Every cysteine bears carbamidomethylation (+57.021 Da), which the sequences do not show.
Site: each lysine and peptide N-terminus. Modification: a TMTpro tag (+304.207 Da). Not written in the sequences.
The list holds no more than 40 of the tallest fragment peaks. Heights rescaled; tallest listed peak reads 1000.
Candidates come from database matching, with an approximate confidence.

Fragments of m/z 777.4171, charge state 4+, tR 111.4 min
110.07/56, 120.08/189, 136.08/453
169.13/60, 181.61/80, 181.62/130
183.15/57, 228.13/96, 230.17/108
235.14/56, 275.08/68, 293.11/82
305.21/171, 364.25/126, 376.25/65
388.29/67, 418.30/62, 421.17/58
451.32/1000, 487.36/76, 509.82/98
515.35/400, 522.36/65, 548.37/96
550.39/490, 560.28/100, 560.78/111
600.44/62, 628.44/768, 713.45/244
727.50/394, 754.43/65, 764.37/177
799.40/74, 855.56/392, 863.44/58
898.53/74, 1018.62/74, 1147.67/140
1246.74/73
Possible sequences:
1. PLIVQYEVNFQNGIECGGAYVK (firm)
Mods: only the fixed ones | Calculated mass: 3105.6454 Da | Mass error: -2.0 ppm | Share of listed intensity explained: 76% | Bond coverage: 11 of 21 | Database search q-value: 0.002 | Species: Homo sapiens | Order taken from the database: P1-L2, N9-C16, G17-A19
Assignments: 451.32 y1 | 550.39 y2 | 713.45 y3 | 898.53 y6 | 515.35 b2 | 628.44 b3 | 727.50 b4 | 855.56 b5 | 1018.62 b6 | 1147.67 b7 | 1246.74 b8 | 487.36 a2 | 600.44 a3 | 228.13 internal VQ | 275.08 internal CGG | 293.11 internal YE | 421.17 internal QYE | 120.08 F immonium | 136.08 Y immonium | 305.21 cleaved tag

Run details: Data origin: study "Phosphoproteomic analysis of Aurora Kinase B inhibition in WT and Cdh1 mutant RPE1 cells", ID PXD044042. The sample is from Homo sapiens. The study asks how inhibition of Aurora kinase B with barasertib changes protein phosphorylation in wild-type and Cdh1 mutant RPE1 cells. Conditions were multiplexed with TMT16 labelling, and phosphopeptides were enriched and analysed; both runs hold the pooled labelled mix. The protein sample was treated with trypsin for digestion. Instrument and fragmentation method: Orbitrap Eclipse, HCD.